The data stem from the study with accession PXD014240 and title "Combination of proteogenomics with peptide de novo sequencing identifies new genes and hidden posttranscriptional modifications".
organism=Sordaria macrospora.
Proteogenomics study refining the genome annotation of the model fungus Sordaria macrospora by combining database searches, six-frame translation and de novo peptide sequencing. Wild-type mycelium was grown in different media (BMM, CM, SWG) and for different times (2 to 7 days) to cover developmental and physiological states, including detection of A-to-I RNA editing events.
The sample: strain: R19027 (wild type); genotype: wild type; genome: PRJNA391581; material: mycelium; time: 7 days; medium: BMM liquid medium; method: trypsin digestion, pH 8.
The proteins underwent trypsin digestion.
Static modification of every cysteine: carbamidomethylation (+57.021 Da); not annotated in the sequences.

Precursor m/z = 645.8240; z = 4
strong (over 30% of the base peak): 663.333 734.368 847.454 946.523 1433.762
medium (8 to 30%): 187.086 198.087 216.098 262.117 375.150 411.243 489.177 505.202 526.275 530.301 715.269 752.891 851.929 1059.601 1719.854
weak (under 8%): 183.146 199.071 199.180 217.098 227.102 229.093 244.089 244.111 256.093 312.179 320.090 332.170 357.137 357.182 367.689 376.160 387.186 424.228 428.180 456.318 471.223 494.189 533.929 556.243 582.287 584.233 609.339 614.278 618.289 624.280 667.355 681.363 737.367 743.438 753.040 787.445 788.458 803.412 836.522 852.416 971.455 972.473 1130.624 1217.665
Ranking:
* FNNELGWNTATDSAIVLAHDVHR, good, 90%
Modified residues: none
Precursor error: +5.9 ppm
Intensity explained: 77%
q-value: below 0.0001
From protein: NodB homology domain-containing protein (SMACR_07866, A0A8S8ZJE6)
Organism: Sordaria macrospora
Ion assignments:
* 198.087 = NT-H2O internal
* 216.098 = NT internal
* 229.093 = NN internal
* 244.111 = b2-H2O
* 262.117 = b2
* 312.179 = y2
* 332.170 = y5++
* 367.689 = y6++
* 375.150 = ATDS internal
* 376.160 = b3
* 387.186 = DSAI internal
* 411.243 = y3
* 424.228 = y7++
* 505.202 = b4
* 526.275 = y4
* 530.301 = y9++
* 609.339 = y11++
* 618.289 = b5
* 663.333 = y5
* 734.368 = y6
* 752.891 = y14++
* 803.412 = y15++
* 847.454 = y7
* 851.929 = y16-NH3++
* 946.523 = y8
* 1059.601 = y9
* 1130.624 = y10
* 1217.665 = y11
* 1433.762 = y13
* 1719.854 = y16